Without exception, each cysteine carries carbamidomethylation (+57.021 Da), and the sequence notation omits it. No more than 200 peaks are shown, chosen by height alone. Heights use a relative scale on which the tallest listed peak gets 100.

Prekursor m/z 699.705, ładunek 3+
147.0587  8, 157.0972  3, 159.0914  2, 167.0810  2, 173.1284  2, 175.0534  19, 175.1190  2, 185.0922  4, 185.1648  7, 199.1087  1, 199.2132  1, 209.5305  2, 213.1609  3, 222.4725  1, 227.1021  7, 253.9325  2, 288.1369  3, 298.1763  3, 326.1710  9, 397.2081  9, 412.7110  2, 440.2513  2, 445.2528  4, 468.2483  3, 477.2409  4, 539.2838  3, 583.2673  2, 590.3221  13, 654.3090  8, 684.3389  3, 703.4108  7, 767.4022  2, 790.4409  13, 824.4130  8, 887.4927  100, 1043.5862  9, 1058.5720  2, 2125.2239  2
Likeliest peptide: (+43.01)-MLPEVAAADLGVPSIITNSR
Posterior probability: 0.90
Modified residues: carbamylation on the N-terminus
Cleavages seen: 10 of 19
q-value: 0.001
Protein: Tudor domain-containing protein (NEMVEDRAFT_v1g247841, A7SWQ8)
Matched peaks:
| m/z | ion |
|---|---|
| 175.1190 | y1 |
| 477.2409 | y4 |
| 590.3221 | y5 |
| 703.4108 | y6 |
| 790.4409 | y7 |
| 887.4927 | y8 |
| 1043.5862 | y10 |
| 175.0534 | b1 |
| 288.1369 | b2 |
| 684.3389 | b6 |
| 147.0587 | a1 |
| 157.0972 | GV internal |
| 167.0810 | PS-H2O internal |
| 185.0922 | PS internal |
| 199.1087 | PE-CO internal |
| 227.1021 | PE internal |
| 298.1763 | PSI internal |
| 326.1710 | PEV internal |
| 397.2081 | PEVA internal |
| 468.2483 | PEVAA internal |
| 539.2838 | PEVAAA internal |

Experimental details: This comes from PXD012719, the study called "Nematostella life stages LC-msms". Species: Nematostella vectensis. The protease here was trypsin. MS/MS acquired on Q Exactive. Peaks come from MaxQuant's processed lists, in which most multiply charged fragments are given as 1+.